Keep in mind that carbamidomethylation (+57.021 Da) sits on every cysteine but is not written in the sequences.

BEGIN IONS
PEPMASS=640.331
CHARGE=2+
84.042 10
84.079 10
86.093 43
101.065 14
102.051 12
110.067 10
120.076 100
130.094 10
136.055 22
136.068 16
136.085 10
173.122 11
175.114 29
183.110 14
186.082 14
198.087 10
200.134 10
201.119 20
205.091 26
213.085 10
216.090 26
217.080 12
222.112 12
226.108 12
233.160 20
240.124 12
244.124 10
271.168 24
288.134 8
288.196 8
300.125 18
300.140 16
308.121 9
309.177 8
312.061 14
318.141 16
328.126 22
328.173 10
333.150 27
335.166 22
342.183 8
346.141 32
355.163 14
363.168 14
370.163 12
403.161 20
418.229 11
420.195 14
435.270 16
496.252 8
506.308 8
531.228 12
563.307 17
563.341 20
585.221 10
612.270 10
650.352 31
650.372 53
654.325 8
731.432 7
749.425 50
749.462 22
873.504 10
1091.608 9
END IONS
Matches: {"[Gln->pyro-Glu]-QSFGQVSGAFIR": "near certain, 99%"}
PTMs: cyclisation to pyroglutamate on the N-terminus; Molecular formula: C58H86N16O17; Calculated monoisotopic mass: 1278.6357 Da; Matched intensity: 23%; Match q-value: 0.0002; Measured neutral mass: 1278.647 Da; Stretches of unproven order: Q1-F3, F10-R12
Fragment ions: y_7+ = 749.425 | b_3+ = 346.141 | y_6+ = 650.352 | b_3-H2O+ = 328.126 | b_4+ = 403.161 | y_5+ = 563.341 | y_3+ = 435.270 | a_3+ = 318.141 | int SGAF = 363.168 | b_5+ = 531.228 | b_6-H2O+ = 612.270 | y_4+ = 506.308 | y_7-H2O+ = 731.432

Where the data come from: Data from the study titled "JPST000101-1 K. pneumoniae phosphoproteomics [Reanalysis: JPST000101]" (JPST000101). Material from Klebsiella pneumoniae was analysed. Conditions of this sample: extract: phosphopeptide enrichment. The protease used was trypsin. The data come from TripleTOF 5600.